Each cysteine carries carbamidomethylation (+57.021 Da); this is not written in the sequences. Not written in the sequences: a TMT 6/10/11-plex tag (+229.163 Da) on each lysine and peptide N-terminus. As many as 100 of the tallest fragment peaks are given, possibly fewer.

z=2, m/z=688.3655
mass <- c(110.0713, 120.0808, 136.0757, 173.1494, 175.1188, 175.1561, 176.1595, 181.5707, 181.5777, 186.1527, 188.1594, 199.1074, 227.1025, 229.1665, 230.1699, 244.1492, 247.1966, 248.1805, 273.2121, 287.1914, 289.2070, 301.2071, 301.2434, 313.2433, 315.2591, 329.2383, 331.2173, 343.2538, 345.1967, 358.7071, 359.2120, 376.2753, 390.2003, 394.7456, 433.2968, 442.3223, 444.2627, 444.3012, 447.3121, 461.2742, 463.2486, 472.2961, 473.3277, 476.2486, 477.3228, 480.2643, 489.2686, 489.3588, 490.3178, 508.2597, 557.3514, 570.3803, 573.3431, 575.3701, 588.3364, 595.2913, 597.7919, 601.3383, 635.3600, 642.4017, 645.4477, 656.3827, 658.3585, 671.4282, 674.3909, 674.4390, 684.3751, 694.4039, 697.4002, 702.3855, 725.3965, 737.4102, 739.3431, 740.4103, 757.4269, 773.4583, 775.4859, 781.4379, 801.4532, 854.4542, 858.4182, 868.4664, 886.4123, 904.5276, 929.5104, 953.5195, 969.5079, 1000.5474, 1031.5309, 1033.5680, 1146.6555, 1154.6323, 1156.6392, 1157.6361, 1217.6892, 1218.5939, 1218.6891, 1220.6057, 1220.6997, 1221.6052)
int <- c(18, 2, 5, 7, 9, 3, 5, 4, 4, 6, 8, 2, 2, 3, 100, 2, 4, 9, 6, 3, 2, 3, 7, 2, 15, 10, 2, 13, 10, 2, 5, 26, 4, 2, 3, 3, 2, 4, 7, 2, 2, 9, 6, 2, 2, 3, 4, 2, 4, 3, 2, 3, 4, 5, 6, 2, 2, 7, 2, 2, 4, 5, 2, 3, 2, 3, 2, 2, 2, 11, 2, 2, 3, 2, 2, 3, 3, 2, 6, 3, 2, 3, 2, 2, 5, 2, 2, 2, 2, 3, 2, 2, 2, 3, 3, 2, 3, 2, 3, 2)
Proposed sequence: DYSSGFGGK
Est. probability: 90%
Not ruled out: none close
Modifications: only the fixed ones; Elemental formula: C56[13C]8H96N12[15N]2O19; Theoretical neutral mass: 1374.7185 Da; Precursor mass error: -1.5 ppm; Share of listed intensity explained: 34%; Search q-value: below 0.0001; Protein match: Src substrate cortactin (Cttn, Q60598); Species: Mus musculus; Observed mass: 1374.716 Da; Stretches of unproven order: none
Peak annotations:
376.28 y(1)
433.30 y(2)
490.32 y(3)
694.40 y(5)
781.44 y(6)
868.47 y(7)
1031.53 y(8)
345.20 b(1)
508.26 b(2)
595.29 b(3)
739.34 b(5)
886.41 b(6)
480.26 a(2)
858.42 a(6)
120.08 F immonium
136.08 Y immonium
230.17 whole tag
Another precursor seems to contribute: LEETVQAK (2+, m/z 688.41): y(2) 447.31, b(2) 472.30, y(3) 575.37, b(3) 601.34, y(4) 674.44, b(4) 702.39, y(5) 775.49, b(5) 801.45, y(6) 904.53, b(6) 929.51, b(7) 1000.55, y(7) 1033.57

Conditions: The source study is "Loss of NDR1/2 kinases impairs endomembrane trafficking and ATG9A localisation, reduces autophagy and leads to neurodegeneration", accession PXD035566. Sample species: Mus musculus. The sample: strain: C57BL/6J background; material: hippocampus; time: postnatal day 20; extract: total proteome (phospho-enrichment flow-through), high-pH reversed-phase fraction; tmt mix: 5 control and 5 Ndr1/2 double knockout hippocampi; fraction: high-pH fraction 4. Cleaved with trypsin. Setup: Orbitrap Eclipse, HCD.